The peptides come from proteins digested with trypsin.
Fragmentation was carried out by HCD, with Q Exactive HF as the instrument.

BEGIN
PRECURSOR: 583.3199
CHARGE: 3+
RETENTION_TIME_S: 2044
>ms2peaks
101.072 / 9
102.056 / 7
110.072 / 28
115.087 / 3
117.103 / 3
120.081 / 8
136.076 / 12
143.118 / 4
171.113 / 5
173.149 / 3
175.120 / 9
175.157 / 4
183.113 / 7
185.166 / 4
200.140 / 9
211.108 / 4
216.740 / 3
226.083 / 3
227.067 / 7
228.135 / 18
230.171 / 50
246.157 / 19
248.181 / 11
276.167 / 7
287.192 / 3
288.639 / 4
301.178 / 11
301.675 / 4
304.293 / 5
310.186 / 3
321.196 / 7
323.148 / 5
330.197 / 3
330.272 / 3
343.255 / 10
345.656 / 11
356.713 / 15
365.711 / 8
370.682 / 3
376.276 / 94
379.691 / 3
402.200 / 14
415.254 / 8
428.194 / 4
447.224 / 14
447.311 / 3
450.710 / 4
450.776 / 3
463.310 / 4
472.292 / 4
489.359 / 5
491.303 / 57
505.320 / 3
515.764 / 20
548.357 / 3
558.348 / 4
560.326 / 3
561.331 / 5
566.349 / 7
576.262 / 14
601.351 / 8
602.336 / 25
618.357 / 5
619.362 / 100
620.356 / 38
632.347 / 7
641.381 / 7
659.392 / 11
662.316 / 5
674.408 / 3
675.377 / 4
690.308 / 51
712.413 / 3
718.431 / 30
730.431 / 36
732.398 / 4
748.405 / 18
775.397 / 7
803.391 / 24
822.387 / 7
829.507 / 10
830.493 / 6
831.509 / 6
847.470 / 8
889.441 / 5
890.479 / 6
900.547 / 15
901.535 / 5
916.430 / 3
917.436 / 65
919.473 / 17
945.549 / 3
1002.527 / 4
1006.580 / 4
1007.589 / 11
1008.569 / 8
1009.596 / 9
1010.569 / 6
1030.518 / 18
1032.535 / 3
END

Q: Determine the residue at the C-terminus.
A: Lysine, symbol K.

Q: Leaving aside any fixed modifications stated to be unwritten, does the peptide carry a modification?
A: Yes, it bears a TMT 6/10/11-plex tag on the N-terminus, carbamidomethylation on C2 and a TMT 6/10/11-plex tag on K11.

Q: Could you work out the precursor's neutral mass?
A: Subtract 1.00728 from the m/z and multiply the result by 3: 1746.938 Da.

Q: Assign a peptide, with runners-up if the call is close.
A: (+229.16)-GC(+57.02)ENLNLVQDK(+229.16) (99%)

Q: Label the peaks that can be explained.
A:
376.276  y1
491.303  y2
246.157  y2^2+
619.362  y3
310.186  y3^2+
718.431  y4
831.509  y5
945.549  y6
287.192  b1
447.224  b2
576.262  b3
690.308  b4
803.391  b5
917.436  b6
1030.518  b7
601.351  y3-18
602.336  y3-17
301.178  y3-18^2+
301.675  y3-17^2+
662.316  a4
775.397  a5
889.441  a6
1002.527  a7
200.140  int NL-28
228.135  int NL
101.072  imm. Q
102.056  imm. E
230.171  intact tag

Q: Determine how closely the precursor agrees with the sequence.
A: Expected m/z 583.3186; deviation +2.2 ppm.

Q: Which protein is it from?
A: Nuclear FMR1 interacting protein 2 (Nufip2, D3ZC82), residues 233 to 243.